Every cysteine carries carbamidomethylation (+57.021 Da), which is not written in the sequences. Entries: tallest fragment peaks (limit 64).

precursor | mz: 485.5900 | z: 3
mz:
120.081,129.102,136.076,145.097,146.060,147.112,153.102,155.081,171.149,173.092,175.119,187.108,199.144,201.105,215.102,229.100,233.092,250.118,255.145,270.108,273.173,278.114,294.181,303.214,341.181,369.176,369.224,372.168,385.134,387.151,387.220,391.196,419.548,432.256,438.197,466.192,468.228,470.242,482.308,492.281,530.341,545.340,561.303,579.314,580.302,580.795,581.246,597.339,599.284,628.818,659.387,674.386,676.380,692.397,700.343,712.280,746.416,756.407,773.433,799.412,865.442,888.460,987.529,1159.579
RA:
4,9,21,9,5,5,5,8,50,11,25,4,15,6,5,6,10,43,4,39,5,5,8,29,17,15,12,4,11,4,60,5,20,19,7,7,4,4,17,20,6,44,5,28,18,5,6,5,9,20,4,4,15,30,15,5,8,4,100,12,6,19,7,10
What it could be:
#1 VVPGN[+0.9840]VDPMLEKR, probability 90%
Molecular formula: C63H107N17O20S
Calculated mass: 1453.7599 Da
Share of listed intensity explained: 56%
Backbone bonds with an ion: 10 of 12
Species: Homo sapiens
Residues the ladder does not order: G4-N5
Interpreted peaks: 773.433 [y6], 387.220 [y6²⁺], 171.149 [a2], 545.340 [y4], 270.108 [internal-PGN[+0.9840]], 303.214 [y2], 175.119 [y1], 419.548 [y11³⁺], 628.818 [y11²⁺], 432.256 [y3], 888.460 [y7], 676.380 [y5], 369.176 [internal-VPGN[+0.9840]], 199.144 [b2], 1159.579 [y10], 155.081 [internal-PG], 987.529 [y8], 201.105 [internal-PM-CO], 229.100 [internal-PM], 273.173 [y4²⁺], 215.102 [internal-N[+0.9840]V], 756.407 [y6-NH3], 387.151 [internal-GN[+0.9840]VD], 187.108 [internal-N[+0.9840]V-CO]

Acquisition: Taxon: Homo sapiens. The protease here was trypsin. Fragmentation mode: HCD.